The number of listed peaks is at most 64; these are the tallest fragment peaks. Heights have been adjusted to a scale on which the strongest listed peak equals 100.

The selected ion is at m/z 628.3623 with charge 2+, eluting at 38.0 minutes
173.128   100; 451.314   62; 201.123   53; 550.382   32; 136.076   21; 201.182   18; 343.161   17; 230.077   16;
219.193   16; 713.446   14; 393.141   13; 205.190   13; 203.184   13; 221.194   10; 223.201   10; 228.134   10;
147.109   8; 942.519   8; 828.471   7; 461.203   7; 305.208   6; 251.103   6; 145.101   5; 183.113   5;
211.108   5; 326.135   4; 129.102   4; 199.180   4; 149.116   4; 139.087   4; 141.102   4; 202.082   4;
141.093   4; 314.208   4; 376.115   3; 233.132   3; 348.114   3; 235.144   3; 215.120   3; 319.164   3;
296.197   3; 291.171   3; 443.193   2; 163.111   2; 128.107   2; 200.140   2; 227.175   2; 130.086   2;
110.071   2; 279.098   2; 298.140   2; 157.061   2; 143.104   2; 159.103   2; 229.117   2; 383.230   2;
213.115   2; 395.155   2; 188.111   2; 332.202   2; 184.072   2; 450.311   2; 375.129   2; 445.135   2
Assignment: SLINDYVK[iTRAQ8plex]
Probability correct: 0.99
Other contenders: -
Mods: an iTRAQ 8-plex tag on K8; Calculated monoisotopic mass: 1254.7127 Da; Precursor mass error: -2.1 ppm; Explained intensity: 68%; Bonds covered: 6 of 7; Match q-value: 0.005; Observed mass: 1254.710 Da
Fragment annotation: [(136.076, "Imm-Y"), (173.128, "a(2)+"), (183.113, "b(2)-H2O+"), (199.180, "internal LI-CO"), (200.140, "internal IN-CO"), (201.123, "b(2)+"), (202.082, "internal ND-CO"), (227.175, "internal LI"), (228.134, "internal IN"), (230.077, "internal ND"), (251.103, "internal DY-CO"), (279.098, "internal DY"), (296.197, "b(3)-H2O+"), (305.208, "whole tag"), (314.208, "b(3)+"), (343.161, "internal IND"), (393.141, "internal NDY"), (451.314, "y(1)+"), (550.382, "y(2)+"), (713.446, "y(3)+"), (828.471, "y(4)+"), (942.519, "y(5)+")]

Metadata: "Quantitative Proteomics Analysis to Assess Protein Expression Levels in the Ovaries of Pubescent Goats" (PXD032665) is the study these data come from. Derived from Capra hircus. Recorded for this sample: strain: Anhui white goat; material: ovary; itraq mix: prepubertal and pubertal ovaries. Digested with trypsin. The instrument used was Q Exactive HF.